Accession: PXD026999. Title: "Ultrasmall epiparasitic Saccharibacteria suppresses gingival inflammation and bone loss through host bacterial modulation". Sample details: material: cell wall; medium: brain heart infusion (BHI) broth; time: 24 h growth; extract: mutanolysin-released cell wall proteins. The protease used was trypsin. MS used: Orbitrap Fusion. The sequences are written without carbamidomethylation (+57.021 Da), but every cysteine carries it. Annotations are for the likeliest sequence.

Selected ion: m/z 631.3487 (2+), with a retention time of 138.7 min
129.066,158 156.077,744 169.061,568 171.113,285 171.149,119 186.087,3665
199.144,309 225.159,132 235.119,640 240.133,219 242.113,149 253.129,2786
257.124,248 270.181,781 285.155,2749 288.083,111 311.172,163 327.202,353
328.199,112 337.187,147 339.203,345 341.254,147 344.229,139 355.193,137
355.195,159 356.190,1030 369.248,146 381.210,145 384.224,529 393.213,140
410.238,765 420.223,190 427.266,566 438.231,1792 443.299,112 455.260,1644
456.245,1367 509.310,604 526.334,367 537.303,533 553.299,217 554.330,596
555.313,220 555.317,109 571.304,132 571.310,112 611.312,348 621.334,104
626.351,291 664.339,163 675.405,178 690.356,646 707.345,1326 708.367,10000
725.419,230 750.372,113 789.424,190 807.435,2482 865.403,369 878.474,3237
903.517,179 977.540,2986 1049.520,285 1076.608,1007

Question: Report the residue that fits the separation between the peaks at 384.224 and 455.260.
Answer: Observed difference: 71.036. Matching residue: alanine (A). Residue mass: 71.037.

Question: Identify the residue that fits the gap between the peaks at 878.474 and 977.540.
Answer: The separation is 99.066, consistent with valine (V) at residue mass 99.068.

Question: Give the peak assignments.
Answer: y1 156.077; b2-17 169.061; internal VA 171.113; internal VV-28 171.149; b2 186.087; internal VV 199.144; y2-18 235.119; internal PGS 242.113; y2 253.129; internal VVA 270.181; b3 285.155; internal QVV 327.202; internal PGSI 355.195; internal VVAV 369.248; b4 384.224; a5 427.266; b5-17 438.231; b5 455.260; internal PGSIT 456.245; a6 526.334; b6-17 537.303; internal PGSITP 553.299; b6 554.330; y6 611.312; y7-18 690.356; y7 708.367; y8-18 789.424; y8 807.435; y9 878.474; y10 977.540; y11 1076.608

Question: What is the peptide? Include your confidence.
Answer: GQVVAVPGSITPH [confident, 99%]

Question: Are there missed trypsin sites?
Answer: None present.